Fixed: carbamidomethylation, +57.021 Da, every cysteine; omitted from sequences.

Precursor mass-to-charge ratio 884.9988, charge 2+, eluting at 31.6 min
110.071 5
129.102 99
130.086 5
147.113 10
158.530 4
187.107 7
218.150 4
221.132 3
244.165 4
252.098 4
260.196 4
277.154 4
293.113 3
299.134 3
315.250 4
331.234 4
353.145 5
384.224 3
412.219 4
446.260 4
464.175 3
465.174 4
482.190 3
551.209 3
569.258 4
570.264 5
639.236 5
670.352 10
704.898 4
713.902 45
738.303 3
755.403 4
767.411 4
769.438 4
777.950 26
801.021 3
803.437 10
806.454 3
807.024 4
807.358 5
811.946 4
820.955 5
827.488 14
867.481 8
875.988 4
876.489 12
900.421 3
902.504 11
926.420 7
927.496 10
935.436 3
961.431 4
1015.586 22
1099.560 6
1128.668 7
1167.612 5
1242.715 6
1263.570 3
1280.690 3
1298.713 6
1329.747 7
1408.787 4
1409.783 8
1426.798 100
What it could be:
1) DVKPSNILVNSRGEIK (0.99)
Precursor error: -0.7 ppm
Bonds covered: 12 of 15
Order not fixed by the main ion series: N10-R12, G13-E14
Assignments: 129.102 [y1-H2O], 130.086 [y1-NH3], 147.113 [y1], 187.107 [a2], 260.196 [y2], 299.134 [internal PSN], 412.219 [internal PSNI], 446.260 [y4], 704.898 [y13-H2O++], 713.902 [y13++], 755.403 [b14++], 769.438 [y14-NH3++], 777.950 [y14++], 803.437 [y7], 811.946 [b15++], 827.488 [y15++], 875.988 [prec-H2O++], 876.489 [prec-NH3++], 902.504 [y8], 1015.586 [y9], 1128.668 [y10], 1242.715 [y11], 1329.747 [y12], 1408.787 [y13-H2O], 1409.783 [y13-NH3], 1426.798 [y13]

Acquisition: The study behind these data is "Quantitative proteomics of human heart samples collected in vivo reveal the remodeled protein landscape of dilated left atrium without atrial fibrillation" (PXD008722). Material from Homo sapiens was analysed. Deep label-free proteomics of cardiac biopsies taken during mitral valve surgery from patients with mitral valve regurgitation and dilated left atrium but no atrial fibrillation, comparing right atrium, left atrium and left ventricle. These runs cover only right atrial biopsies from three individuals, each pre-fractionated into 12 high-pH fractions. The sample: material: right atrium biopsy; clinical group: mitral valve regurgitation; fraction: 4. Protease for the digest: trypsin. Measured on Q Exactive (HCD).